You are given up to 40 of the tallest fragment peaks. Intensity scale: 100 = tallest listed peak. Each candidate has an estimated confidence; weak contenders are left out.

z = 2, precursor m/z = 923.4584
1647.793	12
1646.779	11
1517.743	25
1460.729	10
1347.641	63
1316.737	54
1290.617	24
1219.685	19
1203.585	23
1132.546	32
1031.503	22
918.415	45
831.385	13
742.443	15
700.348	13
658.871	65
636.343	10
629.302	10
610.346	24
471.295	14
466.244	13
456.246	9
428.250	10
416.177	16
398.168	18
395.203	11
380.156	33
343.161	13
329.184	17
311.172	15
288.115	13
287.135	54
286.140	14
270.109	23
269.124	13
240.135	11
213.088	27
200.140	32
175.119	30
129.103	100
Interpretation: AKEGLGSATLSMAYAGYR
ID confidence: near certain
Other candidates: none close
Modifications: none
Formula: C80H128N22O26S
Mass error: -3.7 ppm
Bond coverage: 15 of 17
Protein match: Malate dehydrogenase (tca-16, U9WGI5)
Position in protein: 219-236
Protein's organism: Neurospora crassa
Precursor neutral mass: 1844.902 Da
Ion assignments: y13 = 1347.641, y8 = 918.415, y10 = 1132.546, b2 = 200.140, y1 = 175.119, y15 = 1517.743, y12 = 1290.617, y11 = 1203.585, y9 = 1031.503, b3 = 329.184, b3-H2O = 311.172, y7 = 831.385, y4 = 466.244, y6 = 700.348, y16 isotope = 1647.793, y16 = 1646.779, y3 = 395.203, y14 = 1460.729, int(KEGL) = 428.250, y5 = 629.302, b10-NH3++ = 456.246

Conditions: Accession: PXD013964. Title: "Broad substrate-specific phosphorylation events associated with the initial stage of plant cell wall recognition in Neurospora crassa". Organism of origin: Neurospora crassa. Experimental condition: strain: FGSC 2489; genotype: wild type; medium: Vogel's salts, pre-grown on 2% sucrose; treatment: D-xylose; dose: 2 mM; time: 2 minute. Proteins were subjected to digestion with trypsin. Spectrometer: Q Exactive.